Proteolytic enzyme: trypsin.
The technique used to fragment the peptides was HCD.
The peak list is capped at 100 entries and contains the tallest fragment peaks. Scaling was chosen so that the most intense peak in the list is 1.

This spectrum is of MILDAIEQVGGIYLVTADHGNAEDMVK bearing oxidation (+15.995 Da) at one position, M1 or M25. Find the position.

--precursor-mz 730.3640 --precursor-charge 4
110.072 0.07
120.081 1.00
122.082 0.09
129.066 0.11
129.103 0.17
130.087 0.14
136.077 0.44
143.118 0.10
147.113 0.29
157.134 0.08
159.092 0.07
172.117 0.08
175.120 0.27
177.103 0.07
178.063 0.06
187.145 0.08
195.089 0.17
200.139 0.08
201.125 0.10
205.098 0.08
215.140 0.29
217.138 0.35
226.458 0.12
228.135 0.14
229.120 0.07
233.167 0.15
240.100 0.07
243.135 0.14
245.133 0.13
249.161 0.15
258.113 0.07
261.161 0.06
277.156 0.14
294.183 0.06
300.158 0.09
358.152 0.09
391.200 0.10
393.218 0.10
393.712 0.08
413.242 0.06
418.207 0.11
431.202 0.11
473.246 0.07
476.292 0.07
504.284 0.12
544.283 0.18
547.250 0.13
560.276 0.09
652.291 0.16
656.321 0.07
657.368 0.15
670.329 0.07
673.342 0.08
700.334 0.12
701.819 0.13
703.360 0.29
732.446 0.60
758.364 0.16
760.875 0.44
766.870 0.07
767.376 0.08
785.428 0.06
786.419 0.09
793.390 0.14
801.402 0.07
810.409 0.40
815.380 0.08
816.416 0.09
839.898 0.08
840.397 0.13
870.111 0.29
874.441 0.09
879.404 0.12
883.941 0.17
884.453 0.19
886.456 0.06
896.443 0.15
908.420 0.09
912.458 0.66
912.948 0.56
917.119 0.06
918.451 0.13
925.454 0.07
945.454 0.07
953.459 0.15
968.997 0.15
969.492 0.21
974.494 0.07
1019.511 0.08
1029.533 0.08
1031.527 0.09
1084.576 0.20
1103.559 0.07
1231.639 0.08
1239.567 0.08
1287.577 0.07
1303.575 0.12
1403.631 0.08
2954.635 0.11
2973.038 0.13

Evidence: b5 at 544.283, y12++ at 652.291 and y14++ at 758.364. Fits M25. Does not fit M1. The modification is placed on M25, which gives MILDAIEQVGGIYLVTADHGNAEDM[Oxidation]VK.

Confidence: secure
Peak identities:
imm(H)	110.072
y1-H2O	129.103
y1-NH3	130.087
imm(Y)	136.077
y1	147.113
a2	217.138
int GGI	228.135
b2	245.133
int LDA	300.158
int GGIY	391.200
y3	393.218
int ILDA	413.242
y8-H2O++	431.202
b4	473.246
b5	544.283
y15+++	560.276
y12++	652.291
b6	657.368
y13++	701.819
y14++	758.364
b7	786.419
y15++	839.898
y15++ iso1	840.397
y8	879.404
y16++	896.443
y18++	953.459
y12-CH4SO	1239.567
y12	1303.575